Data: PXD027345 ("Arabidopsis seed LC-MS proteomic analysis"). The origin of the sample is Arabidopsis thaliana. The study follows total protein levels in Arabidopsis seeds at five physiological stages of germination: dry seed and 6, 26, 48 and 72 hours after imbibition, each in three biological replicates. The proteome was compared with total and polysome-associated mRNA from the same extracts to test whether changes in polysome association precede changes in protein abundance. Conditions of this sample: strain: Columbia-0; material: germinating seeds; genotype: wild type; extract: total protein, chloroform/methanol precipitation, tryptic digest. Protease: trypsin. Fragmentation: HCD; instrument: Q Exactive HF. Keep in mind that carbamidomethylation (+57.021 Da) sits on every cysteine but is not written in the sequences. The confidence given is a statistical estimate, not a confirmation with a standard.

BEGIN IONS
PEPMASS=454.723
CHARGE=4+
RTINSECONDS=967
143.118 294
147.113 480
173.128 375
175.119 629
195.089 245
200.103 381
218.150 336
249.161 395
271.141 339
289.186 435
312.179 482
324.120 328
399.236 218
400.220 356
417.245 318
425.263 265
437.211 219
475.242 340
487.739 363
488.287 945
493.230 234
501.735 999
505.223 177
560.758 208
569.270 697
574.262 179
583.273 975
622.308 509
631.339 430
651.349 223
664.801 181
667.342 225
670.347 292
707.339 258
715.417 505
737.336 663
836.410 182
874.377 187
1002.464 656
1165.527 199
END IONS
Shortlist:
1) KWREDTGEYYAQAAK (0.99)
Calculated mass: 1814.8588 Da
Bonds covered: 8 of 14
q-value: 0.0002
Protein: Uncharacterized protein (At4g21020, A0A654FRA3)
Position in protein: 68-82
Organism: Arabidopsis thaliana
Order taken from the database: K1-G7
Assignments:
147.113 → y1
200.103 → internal AQ
218.150 → y2
271.141 → internal AQA
289.186 → y3
399.236 → y4-H2O
400.220 → y4-NH3
417.245 → y4
437.211 → b7++
488.287 → y5
501.735 → b8++
574.262 → b9-H2O++
583.273 → b9++
651.349 → y6
664.801 → b10++
1002.464 → b8
1165.527 → b9